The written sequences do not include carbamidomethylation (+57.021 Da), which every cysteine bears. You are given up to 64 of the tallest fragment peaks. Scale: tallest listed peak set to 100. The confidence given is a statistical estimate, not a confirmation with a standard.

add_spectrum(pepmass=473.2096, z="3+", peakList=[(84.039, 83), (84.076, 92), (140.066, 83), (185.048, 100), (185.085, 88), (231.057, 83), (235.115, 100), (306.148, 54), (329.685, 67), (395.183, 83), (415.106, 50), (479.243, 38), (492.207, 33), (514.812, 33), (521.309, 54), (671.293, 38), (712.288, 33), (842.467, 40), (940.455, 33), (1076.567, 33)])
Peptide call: ETDDDSPHFQVK, high, 90%
Elemental formula: C60H88N16O24; Precursor error: -6.2 ppm; Share of listed intensity explained: 19%; Bond coverage: 4 of 11; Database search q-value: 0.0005; Protein's organism: Bacillus subtilis; Measured neutral mass: 1416.607 Da; Order not fixed by the main ion series: E1-D4, S6-P7, F9-K12
Identified fragments:
521.309 → y4
329.685 → y5++
842.467 → y7
479.243 → y8++
940.455 → y8-NH3

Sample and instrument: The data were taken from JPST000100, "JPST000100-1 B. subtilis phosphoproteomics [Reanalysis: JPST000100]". Material from Bacillus subtilis was analysed. The sample: extract: phosphopeptide enrichment. enzyme=trypsin. Run on TripleTOF 5600.